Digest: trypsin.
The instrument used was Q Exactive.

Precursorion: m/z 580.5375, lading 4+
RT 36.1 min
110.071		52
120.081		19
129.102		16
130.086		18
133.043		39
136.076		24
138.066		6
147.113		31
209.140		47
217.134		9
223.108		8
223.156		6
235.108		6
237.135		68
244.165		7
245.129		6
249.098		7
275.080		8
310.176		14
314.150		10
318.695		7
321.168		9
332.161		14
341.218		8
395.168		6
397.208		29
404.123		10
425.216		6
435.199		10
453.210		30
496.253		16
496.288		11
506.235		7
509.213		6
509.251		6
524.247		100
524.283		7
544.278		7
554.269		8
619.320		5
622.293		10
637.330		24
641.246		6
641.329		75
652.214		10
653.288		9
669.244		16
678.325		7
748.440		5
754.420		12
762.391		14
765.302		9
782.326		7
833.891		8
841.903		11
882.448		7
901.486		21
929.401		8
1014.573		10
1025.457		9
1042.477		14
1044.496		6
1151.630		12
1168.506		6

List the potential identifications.
1. HVSEAIC[Carbamidomethyl]NEQHLFLPFSYK	firm, 99%

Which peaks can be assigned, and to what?
110.071 [imm. H], 120.081 [imm. F], 129.102 [y1-H2O], 130.086 [y1-NH3], 133.043 [imm. C(cam)], 136.076 [imm. Y], 147.113 [y1], 209.140 [a2], 217.134 [internal PF-CO], 235.108 [internal FS], 237.135 [b2], 245.129 [internal PF], 275.080 [internal C[Carbamidomethyl]N], 310.176 [y2], 314.150 [internal PFS-H2O], 321.168 [y5^2], 332.161 [internal PFS], 395.168 [internal EQH], 397.208 [y3], 404.123 [internal C[Carbamidomethyl]NE], 425.216 [a4], 435.199 [b4-H2O], 453.210 [b4], 496.253 [a5], 506.235 [b5-H2O], 509.213 [internal NEQH], 524.247 [b5], 544.278 [y4], 619.320 [b6-H2O], 637.330 [b6], 641.329 [y5], 653.288 [b11^2], 754.420 [y6], 841.903 [y13^2], 901.486 [y7], 1014.573 [y8], 1151.630 [y9], 1168.506 [b10]

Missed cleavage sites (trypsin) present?
No missed sites.

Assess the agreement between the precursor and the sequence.
The theoretical value, m/z 580.5361, yields a relative error of +2.4 ppm.

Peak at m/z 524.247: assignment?
The m/z 524.247 peak is b5, meaning the first 5 residues (HVSEA), charge 1+.